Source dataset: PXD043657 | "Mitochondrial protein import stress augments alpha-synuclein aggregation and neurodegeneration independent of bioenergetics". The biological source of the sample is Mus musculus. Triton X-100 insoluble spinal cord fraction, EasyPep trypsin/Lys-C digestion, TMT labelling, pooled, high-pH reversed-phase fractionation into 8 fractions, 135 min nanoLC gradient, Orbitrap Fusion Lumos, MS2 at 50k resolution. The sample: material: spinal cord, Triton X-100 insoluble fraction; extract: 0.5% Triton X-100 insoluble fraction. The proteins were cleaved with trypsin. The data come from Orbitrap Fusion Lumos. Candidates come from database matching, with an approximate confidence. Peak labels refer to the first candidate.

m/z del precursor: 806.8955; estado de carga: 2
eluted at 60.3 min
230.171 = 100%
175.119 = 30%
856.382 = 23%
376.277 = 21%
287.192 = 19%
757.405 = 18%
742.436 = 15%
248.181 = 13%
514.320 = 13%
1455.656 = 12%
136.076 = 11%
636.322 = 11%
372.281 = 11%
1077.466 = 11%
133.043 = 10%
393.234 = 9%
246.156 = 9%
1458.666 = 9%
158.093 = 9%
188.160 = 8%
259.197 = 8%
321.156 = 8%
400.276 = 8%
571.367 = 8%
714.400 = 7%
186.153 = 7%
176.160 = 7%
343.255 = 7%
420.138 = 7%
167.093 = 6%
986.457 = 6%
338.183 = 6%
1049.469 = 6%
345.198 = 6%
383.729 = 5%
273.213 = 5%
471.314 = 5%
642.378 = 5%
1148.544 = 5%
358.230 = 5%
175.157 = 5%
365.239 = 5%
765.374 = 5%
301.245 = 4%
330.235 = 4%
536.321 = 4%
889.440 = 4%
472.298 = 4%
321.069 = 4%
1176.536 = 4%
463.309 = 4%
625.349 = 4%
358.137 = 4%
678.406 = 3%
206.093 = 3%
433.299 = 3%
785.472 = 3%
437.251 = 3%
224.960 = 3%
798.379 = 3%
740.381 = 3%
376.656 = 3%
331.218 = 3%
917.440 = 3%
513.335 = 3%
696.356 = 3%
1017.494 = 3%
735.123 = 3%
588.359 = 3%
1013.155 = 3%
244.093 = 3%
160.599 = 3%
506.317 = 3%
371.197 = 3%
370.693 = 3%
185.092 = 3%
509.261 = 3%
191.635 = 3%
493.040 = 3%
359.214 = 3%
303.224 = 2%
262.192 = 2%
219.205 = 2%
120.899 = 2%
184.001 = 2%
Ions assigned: y1 at 175.12; y2 at 338.18; y3 at 437.25; y4 at 536.32; y5 at 696.36; y6 at 856.38; b1 at 287.19; b2 at 400.28; b3 at 514.32; b4 at 642.38; b5 at 757.41; b6 at 917.44; b7 at 1077.47; b8 at 1176.54; y1-NH3 at 158.09; y2-NH3 at 321.16; b4-NH3 at 625.35; b5-NH3 at 740.38; a1 at 259.20; a2 at 372.28; a6 at 889.44; a7 at 1049.47; a8 at 1148.54; precursor-NH3^2+ at 798.38; int. NQD at 358.14; int. C(+57.02)C(+57.02)V at 420.14; imm C(cam) at 133.04; imm Y at 136.08; tag ion at 230.17
First choice: (+229.16)-GLNQDC(+57.02)C(+57.02)VVYR, confident, 99%
Modified residues: a TMT 6/10/11-plex tag on the N-terminus, carbamidomethylation on C6 and carbamidomethylation on C7; Chemical formula: C64[13C]4H110N19[15N]O21S2; Calculated monoisotopic mass: 1611.7700 Da; Precursor mass error: +4.0 ppm; Matched intensity: 54%; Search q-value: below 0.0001; Species: Mus musculus